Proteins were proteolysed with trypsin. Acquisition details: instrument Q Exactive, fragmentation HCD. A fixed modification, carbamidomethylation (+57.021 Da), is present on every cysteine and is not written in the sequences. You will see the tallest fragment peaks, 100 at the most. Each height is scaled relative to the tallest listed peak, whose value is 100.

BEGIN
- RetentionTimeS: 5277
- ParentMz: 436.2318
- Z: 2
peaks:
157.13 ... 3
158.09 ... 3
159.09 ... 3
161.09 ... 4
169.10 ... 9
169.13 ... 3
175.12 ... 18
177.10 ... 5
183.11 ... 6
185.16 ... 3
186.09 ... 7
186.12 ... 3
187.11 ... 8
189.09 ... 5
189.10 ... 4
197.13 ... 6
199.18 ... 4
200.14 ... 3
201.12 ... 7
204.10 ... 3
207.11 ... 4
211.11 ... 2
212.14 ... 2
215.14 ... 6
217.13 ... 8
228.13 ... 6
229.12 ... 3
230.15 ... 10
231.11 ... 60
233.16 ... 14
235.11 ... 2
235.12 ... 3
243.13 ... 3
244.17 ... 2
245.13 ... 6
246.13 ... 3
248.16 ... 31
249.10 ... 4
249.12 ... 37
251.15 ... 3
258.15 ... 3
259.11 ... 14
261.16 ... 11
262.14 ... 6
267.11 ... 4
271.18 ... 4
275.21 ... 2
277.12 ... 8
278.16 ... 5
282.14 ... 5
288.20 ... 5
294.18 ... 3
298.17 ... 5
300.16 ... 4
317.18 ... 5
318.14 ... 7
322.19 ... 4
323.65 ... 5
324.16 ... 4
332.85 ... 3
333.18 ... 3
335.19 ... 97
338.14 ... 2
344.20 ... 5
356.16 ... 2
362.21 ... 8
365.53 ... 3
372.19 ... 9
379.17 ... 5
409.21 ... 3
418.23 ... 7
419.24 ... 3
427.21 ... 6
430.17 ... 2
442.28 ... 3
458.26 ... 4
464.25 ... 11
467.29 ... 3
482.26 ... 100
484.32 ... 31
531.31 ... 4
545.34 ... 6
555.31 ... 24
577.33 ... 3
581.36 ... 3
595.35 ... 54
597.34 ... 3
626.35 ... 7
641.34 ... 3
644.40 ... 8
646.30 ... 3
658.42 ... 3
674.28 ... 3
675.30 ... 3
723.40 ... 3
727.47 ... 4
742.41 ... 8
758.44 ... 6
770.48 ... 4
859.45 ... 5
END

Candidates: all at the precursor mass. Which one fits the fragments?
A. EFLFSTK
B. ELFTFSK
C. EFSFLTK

Option A, EFLFSTK. How many b and y ions does each candidate match? 7 for A, 3 for B and 5 for C.

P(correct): 0.99
Identified fragments: 482.26: y4+, 335.19: y3+, 595.35: y5+, 249.12: a2+, 248.16: y2+, 259.11: b2-H2O+, 233.16: int(FL-CO), 464.25: y4-H2O+, 261.16: int(FL), 230.15: y2-H2O+, 372.19: b3-H2O+, 277.12: b2+, 362.21: a3+, 742.41: y6+, 317.18: y3-H2O+, 189.09: int(ST), 298.17: y5++, 207.11: int(FS-CO), 161.09: int(ST-CO), 577.33: y5-H2O+, 235.11: int(FS)